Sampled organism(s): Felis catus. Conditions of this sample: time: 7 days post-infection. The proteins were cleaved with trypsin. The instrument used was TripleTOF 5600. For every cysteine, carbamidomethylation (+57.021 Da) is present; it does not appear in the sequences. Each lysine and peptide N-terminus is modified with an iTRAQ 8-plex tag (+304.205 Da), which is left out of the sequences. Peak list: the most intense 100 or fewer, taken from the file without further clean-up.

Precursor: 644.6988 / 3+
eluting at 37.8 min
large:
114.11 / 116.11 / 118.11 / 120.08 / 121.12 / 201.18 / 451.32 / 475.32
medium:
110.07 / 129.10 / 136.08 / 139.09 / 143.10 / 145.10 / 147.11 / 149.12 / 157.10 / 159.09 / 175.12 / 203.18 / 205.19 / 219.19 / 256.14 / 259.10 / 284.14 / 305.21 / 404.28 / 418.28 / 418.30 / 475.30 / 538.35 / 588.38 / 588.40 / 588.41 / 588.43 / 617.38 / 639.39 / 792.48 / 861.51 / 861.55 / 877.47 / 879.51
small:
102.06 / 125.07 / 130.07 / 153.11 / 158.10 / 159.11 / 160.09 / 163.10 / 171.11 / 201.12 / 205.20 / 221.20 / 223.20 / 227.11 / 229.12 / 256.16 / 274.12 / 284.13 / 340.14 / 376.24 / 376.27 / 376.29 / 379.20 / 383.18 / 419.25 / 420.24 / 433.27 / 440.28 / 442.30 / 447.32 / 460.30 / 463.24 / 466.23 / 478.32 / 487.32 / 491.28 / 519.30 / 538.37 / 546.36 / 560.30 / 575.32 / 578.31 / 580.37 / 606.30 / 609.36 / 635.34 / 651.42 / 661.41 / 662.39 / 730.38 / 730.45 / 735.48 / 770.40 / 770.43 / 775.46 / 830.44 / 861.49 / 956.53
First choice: VAIFGSPWMTSK
Confidence in the match: 99%
Other contenders: none found
Monoisotopic mass: 1931.0800 Da | Explained intensity: 39% | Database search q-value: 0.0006 | From protein: Melanoma cell adhesion molecule (MCAM, A0ABI7YS27) | Protein positions: 631-642 | Precursor neutral mass: 1931.075 Da | Order taken from the database: none
Fragment matches:
reporter ion: 121.12
reporter ion: 118.11
reporter ion: 116.11
reporter ion: 114.11
y(1)+: 451.32
b(2)+: 475.32
b(1)+: 404.28
y(3)+: 639.39
intact tag: 305.21
b(3)+: 588.40
b(6)-H2O+: 861.51
W immonium: 159.09
b(6)+: 879.51
y(2)+: 538.35
b(5)+: 792.48
y(4)+: 770.43
b(4)+: 735.48
y(5)+: 956.53
a(2)+: 447.32